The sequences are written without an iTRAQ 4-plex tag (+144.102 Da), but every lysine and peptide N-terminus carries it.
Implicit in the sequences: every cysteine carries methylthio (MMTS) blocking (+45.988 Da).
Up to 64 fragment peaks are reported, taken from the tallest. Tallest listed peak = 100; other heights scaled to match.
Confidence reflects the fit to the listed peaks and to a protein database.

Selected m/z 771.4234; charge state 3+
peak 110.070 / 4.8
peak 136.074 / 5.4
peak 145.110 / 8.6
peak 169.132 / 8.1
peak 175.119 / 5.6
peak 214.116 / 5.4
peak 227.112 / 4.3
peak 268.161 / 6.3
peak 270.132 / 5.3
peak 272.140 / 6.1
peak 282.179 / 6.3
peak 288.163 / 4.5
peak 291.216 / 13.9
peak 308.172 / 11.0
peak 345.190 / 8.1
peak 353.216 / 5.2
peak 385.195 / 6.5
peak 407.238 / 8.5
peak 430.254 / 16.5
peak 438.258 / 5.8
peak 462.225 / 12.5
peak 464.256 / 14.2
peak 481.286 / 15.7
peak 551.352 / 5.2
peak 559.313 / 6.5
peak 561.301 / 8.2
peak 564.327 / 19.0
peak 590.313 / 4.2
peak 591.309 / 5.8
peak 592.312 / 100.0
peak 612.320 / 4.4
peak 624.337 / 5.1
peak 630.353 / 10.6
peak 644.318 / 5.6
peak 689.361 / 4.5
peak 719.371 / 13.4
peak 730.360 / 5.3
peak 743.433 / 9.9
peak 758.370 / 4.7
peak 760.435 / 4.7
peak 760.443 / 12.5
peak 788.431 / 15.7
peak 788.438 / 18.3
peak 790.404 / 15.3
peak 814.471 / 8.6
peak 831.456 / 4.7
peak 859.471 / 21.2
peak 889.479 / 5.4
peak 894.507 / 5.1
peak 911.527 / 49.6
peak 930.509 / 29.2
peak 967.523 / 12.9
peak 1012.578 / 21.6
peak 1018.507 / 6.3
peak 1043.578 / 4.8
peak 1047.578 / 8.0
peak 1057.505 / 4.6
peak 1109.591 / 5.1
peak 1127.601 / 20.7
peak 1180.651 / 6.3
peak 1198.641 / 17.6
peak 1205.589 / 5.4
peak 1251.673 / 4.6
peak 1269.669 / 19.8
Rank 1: YVGQPVAALAADTPALAEAALR
Confidence: firm, 99%
Error: -7.5 ppm
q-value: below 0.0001
Protein's organism: Acidithiobacillus ferrooxidans
Stretches of unproven order: E18-L21
Fragment matches: {"Imm-Y": 136.074, "y1": 175.119, "PAL internal": 282.179, "b1": 308.172, "PALA internal": 353.216, "b2": 407.238, "b3": 464.256, "y5": 559.313, "y12-NH3^2": 591.309, "b4": 592.312, "y6": 630.353, "b5": 689.361, "y7": 743.433, "a6": 760.443, "b6": 788.438, "y8": 814.471, "b7": 859.471, "y9-NH3": 894.507, "y9": 911.527, "b8": 930.509, "y10": 1012.578, "b9": 1043.578, "y11-H2O": 1109.591, "y11": 1127.601, "y12": 1198.641, "y13-H2O": 1251.673, "y13": 1269.669}

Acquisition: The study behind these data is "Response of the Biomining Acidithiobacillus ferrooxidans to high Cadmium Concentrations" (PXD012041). Species: Acidithiobacillus ferrooxidans ATCC 53993. The sample: strain: ATCC 53993; material: cells; itraq mix: control (114), adapted to 100 mM CdSO4 (115), 60 min shock in 75 mM CdSO4 (116). The proteins underwent trypsin digestion. Analysis was carried out on TripleTOF 5600.